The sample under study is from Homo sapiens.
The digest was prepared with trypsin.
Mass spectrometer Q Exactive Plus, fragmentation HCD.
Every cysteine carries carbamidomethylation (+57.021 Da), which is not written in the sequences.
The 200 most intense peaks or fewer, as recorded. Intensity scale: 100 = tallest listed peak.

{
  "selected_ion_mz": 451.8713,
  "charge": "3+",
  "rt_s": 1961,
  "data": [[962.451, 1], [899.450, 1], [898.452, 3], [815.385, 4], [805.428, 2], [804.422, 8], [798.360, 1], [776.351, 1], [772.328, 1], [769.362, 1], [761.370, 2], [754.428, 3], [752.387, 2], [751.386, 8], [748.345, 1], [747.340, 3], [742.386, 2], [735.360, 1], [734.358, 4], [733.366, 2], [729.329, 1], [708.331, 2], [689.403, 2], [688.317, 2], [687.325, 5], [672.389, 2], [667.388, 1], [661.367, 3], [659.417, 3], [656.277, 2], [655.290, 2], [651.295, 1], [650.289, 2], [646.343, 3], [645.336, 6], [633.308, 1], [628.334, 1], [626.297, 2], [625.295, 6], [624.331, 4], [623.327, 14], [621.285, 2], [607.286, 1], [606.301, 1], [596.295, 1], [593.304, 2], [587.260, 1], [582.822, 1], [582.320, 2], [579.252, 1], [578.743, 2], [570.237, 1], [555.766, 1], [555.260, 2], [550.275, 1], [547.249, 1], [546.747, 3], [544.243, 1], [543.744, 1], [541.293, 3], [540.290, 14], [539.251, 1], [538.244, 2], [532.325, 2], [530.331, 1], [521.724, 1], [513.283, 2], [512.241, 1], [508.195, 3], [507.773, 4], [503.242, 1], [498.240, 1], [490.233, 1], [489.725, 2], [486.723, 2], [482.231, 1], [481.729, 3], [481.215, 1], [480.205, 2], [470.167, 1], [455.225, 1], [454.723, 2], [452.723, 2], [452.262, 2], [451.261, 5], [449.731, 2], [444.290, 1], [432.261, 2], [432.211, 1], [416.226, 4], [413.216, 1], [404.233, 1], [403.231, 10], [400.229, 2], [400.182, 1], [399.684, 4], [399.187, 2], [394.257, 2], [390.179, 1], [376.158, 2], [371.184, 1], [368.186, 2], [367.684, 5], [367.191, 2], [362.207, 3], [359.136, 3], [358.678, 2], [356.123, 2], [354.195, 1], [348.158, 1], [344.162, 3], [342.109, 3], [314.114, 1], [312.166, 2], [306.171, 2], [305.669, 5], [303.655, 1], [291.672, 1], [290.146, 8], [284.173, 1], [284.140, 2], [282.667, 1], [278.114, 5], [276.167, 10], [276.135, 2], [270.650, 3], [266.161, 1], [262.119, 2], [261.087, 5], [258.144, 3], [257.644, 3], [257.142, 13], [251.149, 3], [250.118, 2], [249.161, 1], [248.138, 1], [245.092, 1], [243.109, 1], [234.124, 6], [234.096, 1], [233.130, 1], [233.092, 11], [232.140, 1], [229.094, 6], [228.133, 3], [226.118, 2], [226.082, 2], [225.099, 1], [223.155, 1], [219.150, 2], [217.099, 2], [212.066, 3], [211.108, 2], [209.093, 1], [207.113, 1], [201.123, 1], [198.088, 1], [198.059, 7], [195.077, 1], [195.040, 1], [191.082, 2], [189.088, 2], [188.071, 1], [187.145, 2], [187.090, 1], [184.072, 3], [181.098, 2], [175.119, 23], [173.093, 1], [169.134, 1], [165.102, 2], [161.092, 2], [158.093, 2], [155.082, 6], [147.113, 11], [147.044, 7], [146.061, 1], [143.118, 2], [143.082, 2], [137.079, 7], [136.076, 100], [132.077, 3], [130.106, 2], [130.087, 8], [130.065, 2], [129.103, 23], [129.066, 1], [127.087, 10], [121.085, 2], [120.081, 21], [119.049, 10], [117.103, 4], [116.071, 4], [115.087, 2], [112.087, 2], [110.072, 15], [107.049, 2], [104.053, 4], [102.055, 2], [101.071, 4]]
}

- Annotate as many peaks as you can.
  101.071 = immonium Q, 104.053 = immonium M, 110.072 = immonium H, 112.087 = immonium R-NH3, 120.081 = immonium F, 121.085 = immonium F+i, 136.076 = immonium Y, 137.079 = immonium Y+i, 158.093 = y1-NH3, 175.119 = y1, 223.155 = int HL-CO, 229.094 = int NN, 234.124 = int NF-CO, 248.138 = int FQ-CO, 250.118 = a2, 251.149 = int HL, 261.087 = b2-NH3, 262.119 = int NF, 270.650 = y4^2, 276.135 = int FQ, 278.114 = b2, 290.146 = y2, 390.179 = int NFQ, 399.187 = y6-H2O^2, 399.684 = y6-NH3^2, 400.182 = y6-NH3^2+i, 403.231 = y3, 404.233 = y3+i, 449.731 = y7-CH4SO^2, 481.729 = y7^2, 482.231 = y7^2+i, 540.290 = y4, 541.293 = y4+i, 587.260 = y9-NH3^2, 623.327 = y5-CH4SO, 624.331 = y5-CH4SO+i, 687.325 = y5, 751.386 = y6-CH4SO, 752.387 = y6-CH4SO+i, 798.360 = y6-NH3, 815.385 = y6, 898.452 = y7-CH4SO, 899.450 = y7-CH4SO+i, 962.451 = y7

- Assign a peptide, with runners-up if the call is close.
  YNNFQM[Oxidation]HLDR
Conf.: 99%

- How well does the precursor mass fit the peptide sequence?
  The calculated m/z comes out at 451.8717, for an error of -0.8 ppm.

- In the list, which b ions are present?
  b2.

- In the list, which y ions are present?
  y1, y2, y3, y4, y5, y6 and y7.